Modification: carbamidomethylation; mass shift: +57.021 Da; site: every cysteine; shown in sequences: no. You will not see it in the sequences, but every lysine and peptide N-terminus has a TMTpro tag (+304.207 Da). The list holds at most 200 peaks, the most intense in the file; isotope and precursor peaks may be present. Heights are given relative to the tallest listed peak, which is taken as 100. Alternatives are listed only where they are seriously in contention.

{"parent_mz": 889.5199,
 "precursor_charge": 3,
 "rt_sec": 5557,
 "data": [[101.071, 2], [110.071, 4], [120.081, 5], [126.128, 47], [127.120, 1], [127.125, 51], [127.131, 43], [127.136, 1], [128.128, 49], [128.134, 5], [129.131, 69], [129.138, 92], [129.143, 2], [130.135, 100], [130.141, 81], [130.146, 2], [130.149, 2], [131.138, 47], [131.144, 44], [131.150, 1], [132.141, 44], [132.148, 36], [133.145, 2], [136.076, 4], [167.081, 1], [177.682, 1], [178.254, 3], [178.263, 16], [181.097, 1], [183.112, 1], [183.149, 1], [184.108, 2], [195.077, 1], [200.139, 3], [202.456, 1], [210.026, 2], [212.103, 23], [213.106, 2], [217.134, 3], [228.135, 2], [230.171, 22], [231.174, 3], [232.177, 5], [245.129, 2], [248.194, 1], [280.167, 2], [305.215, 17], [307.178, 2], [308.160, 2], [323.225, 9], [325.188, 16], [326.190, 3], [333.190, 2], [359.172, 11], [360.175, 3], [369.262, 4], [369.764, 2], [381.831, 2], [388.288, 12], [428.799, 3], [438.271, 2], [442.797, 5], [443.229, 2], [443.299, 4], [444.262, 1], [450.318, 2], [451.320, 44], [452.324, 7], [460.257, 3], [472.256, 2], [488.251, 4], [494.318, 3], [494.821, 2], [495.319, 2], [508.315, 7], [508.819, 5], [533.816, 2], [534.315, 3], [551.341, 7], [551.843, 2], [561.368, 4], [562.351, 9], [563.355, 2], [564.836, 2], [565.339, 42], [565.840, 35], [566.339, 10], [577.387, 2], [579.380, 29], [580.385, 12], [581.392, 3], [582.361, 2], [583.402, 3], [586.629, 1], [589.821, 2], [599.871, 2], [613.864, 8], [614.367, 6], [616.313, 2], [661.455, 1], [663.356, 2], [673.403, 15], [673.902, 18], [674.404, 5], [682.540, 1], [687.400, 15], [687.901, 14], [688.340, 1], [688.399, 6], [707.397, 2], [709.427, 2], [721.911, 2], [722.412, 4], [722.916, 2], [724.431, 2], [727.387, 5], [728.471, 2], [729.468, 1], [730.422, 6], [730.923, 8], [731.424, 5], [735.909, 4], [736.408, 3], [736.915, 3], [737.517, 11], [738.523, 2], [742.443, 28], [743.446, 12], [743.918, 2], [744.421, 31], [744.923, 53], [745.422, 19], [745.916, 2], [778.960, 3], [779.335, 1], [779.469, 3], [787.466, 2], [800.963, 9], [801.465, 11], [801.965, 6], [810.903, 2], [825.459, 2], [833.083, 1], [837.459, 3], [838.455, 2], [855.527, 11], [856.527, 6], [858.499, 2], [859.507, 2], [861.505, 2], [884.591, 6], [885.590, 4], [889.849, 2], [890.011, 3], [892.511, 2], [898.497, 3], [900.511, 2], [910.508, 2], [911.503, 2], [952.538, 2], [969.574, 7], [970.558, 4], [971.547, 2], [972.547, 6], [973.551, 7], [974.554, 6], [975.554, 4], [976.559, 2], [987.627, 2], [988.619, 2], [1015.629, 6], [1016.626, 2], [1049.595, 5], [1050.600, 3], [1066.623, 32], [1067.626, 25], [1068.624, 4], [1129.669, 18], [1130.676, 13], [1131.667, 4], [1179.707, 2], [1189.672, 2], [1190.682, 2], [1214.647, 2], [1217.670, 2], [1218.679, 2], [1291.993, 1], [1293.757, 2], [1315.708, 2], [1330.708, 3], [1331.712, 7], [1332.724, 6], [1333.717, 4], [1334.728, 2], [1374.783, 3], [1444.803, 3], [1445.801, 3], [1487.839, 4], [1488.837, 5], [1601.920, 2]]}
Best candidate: KFMNPFNLPNLYQK (confident, 99%)
Modified residues: only the fixed ones
Elemental formula: C107[13C]21H199N23[15N]6O29S
Precursor error: +5.4 ppm
Matched intensity: 81%
Cleavages seen: 13 of 13
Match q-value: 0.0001
Protein match: Stress-induced-phosphoprotein 1 (Stip1, Q60864)
Organism: Mus musculus
Peak labels: 451.320 -> y1 | 579.380 -> y2 | 742.443 -> y3 | 855.527 -> y4 | 969.574 -> y5 | 1066.623 -> y6 | 533.816 -> y6^2 | 1179.707 -> y7 | 1293.757 -> y8 | 737.517 -> b1 | 369.262 -> b1^2 | 884.591 -> b2 | 442.797 -> b2^2 | 1015.629 -> b3 | 508.315 -> b3^2 | 1129.669 -> b4 | 565.339 -> b4^2 | 613.864 -> b5^2 | 687.400 -> b6^2 | 1487.839 -> b7 | 744.421 -> b7^2 | 800.963 -> b8^2 | 561.368 -> y2-18 | 562.351 -> y2-17 | 724.431 -> y3-18 | 952.538 -> y5-17 | 1049.595 -> y6-17 | 735.909 -> b7-17^2 | 987.627 -> a3 | 184.108 -> internal NP-28 | 200.139 -> internal NL-28 | 212.103 -> internal NP | 217.134 -> internal PF-28 | 228.135 -> internal NL | 245.129 -> internal PF | 325.188 -> internal NLP | 359.172 -> internal NPF | 438.271 -> internal LPNL | 472.256 -> internal PFNL | 488.251 -> internal PNLY | 616.313 -> internal PNLYQ | 101.071 -> immonium Q | 120.081 -> immonium F | 136.076 -> immonium Y | 305.215 -> whole tag | 126.128 -> tag reporter | 127.120 -> tag reporter | 127.125 -> tag reporter | 127.131 -> tag reporter | 127.136 -> tag reporter | 128.128 -> tag reporter | 128.134 -> tag reporter | 129.131 -> tag reporter | 129.138 -> tag reporter | 129.143 -> tag reporter | 130.135 -> tag reporter | 130.141 -> tag reporter | 130.146 -> tag reporter | 131.138 -> tag reporter | 131.144 -> tag reporter | 131.150 -> tag reporter | 132.141 -> tag reporter | 132.148 -> tag reporter | 133.145 -> tag reporter | 213.106 -> internal NP M+1 | 326.190 -> internal NLP M+1 | 360.175 -> internal NPF M+1 | 369.764 -> b1^2 M+1 | 443.299 -> b2^2 M+1 | 452.324 -> y1 M+1 | 508.819 -> b3^2 M+1 | 534.315 -> y6^2 M+1 | 563.355 -> y2-17 M+1 | 565.840 -> b4^2 M+1 | 566.339 -> b4^2 M+2 | 580.385 -> y2 M+1 | 581.392 -> y2 M+2 | 614.367 -> b5^2 M+1 | 687.901 -> b6^2 M+1 | 688.399 -> b6^2 M+2 | 736.408 -> b7-17^2 M+1 | 736.915 -> b7-17^2 M+2 | 738.523 -> b1 M+1 | 743.446 -> y3 M+1 | 744.923 -> b7^2 M+1 | 745.422 -> b7^2 M+2 | 801.465 -> b8^2 M+1 | 801.965 -> b8^2 M+2 | 856.527 -> y4 M+1 | 885.590 -> b2 M+1 | 1016.626 -> b3 M+1 | 1050.600 -> y6-17 M+1 | 1067.626 -> y6 M+1 | 1068.624 -> y6 M+2 | 1130.676 -> b4 M+1 | 1488.837 -> b7 M+1

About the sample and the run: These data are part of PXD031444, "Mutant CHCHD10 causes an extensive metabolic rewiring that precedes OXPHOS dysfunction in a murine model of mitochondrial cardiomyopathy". The sample analysed here came from Mus musculus. Recorded for this sample: material: heart. Cleavage enzyme: trypsin. Spectra from Orbitrap Fusion Lumos, fragmentation method HCD.